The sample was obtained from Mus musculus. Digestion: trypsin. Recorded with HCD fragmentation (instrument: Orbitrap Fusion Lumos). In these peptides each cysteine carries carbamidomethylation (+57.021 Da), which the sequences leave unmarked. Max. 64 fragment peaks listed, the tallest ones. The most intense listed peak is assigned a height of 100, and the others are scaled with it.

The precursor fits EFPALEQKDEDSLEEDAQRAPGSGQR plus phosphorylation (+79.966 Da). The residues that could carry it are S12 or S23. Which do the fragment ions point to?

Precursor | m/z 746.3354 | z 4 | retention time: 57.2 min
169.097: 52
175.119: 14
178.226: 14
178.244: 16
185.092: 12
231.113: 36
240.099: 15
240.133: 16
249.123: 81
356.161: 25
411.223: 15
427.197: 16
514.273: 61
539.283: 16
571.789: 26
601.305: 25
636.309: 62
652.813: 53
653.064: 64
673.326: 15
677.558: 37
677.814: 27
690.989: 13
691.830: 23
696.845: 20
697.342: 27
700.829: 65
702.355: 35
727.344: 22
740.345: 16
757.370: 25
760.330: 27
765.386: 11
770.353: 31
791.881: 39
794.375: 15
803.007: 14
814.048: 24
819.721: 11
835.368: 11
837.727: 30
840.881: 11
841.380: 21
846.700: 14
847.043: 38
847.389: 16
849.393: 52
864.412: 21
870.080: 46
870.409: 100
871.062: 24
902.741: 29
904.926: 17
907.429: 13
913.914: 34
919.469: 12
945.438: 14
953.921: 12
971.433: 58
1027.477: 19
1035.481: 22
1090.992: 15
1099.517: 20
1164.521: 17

The signal assigned to y10++ at 514.273, y12++ at 636.309 and y13++ at 700.829 is compatible with S12 and not with S23. Site: S12. Peptide: EFPALEQKDEDS(ph)LEEDAQRAPGSGQR.

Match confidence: confident
Fragment annotation: 175.119 y1; 249.123 a2; 356.161 b3-H2O; 411.223 int(PALE); 427.197 b4-H2O; 514.273 y10++; 539.283 int(PALEQ); 571.789 y11++; 601.305 y6; 636.309 y12++; 691.830 y13-H2O++; 700.829 y13++; 757.370 y14++; 791.881 y15-H3PO4++; 849.393 y16-H3PO4++; 902.741 y24+++; 913.914 y17-H3PO4++; 971.433 y18-H3PO4++; 1035.481 y19-H3PO4++; 1099.517 y20-H3PO4++